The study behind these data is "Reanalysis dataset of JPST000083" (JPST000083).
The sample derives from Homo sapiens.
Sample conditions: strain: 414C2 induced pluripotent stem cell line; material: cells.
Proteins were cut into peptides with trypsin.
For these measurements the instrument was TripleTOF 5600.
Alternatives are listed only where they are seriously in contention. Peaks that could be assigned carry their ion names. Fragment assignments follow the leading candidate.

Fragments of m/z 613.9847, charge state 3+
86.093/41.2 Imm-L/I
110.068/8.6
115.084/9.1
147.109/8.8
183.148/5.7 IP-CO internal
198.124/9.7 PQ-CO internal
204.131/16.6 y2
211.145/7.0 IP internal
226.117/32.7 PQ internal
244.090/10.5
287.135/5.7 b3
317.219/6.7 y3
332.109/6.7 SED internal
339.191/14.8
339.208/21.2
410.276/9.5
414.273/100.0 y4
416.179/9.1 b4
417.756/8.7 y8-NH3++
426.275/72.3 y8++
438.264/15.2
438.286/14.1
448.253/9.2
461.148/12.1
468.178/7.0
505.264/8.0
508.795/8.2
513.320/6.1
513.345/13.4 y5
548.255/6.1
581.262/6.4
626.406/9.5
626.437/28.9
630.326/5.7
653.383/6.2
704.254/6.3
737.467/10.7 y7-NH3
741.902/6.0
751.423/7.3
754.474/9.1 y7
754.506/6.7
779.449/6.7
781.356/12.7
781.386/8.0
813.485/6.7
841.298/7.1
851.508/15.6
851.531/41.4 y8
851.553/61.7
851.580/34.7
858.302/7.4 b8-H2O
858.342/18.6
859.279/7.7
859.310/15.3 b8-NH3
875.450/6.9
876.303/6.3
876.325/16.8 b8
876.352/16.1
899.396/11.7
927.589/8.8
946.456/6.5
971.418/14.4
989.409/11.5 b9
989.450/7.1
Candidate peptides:
1. ATNESEDEIPQLVPIGK - secure, 99%
Modifications: none; Elemental formula: C79H130N20O30; Calculated monoisotopic mass: 1838.9262 Da; Precursor error: +3.3 ppm; Cleavages seen: 9 of 16; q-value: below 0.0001; Organism: Homo sapiens; Order not shown by the fragments: A1-N3, S5-E8, Q11-L12, G16-K17